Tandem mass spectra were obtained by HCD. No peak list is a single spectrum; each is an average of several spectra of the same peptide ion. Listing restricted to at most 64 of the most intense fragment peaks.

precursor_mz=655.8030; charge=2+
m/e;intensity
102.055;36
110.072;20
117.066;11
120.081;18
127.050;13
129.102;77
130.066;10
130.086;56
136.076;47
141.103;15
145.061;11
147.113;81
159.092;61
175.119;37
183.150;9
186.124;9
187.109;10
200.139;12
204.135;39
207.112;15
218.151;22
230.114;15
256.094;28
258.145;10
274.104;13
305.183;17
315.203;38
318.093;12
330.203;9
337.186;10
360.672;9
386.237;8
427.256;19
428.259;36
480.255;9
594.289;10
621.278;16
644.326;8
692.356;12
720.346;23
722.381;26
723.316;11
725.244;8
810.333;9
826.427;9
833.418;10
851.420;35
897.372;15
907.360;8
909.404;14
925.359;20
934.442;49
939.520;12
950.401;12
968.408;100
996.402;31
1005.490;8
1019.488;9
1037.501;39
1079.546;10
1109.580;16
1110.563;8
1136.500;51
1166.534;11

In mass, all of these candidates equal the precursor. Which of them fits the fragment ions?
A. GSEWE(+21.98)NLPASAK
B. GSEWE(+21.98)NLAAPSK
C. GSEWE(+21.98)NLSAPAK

The answer is C, GSEWE(+21.98)NLSAPAK.

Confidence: near certain
Ion assignments:
y1 +K: 147.113
y2 +A: 218.151
y3 +P: 315.203
y4 +A: 386.237
y8: 851.420
y9 +W: 1037.501
y10 +E: 1166.534
b2 +GS: 145.061
b3 +E: 274.104
b6 +WE(+21.98)N: 725.244
b8 +LS: 925.359
b9 +A: 996.402
y1-H2O: 129.102
y1-NH3: 130.086
y2-H2O: 200.139
y8-H2O: 833.418
y9-H2O: 1019.488
b2-H2O: 127.050
b3-H2O: 256.094
b8-H2O: 907.360
a2: 117.066
a8: 897.372
a9: 968.408
immonium E: 102.055
immonium W: 159.092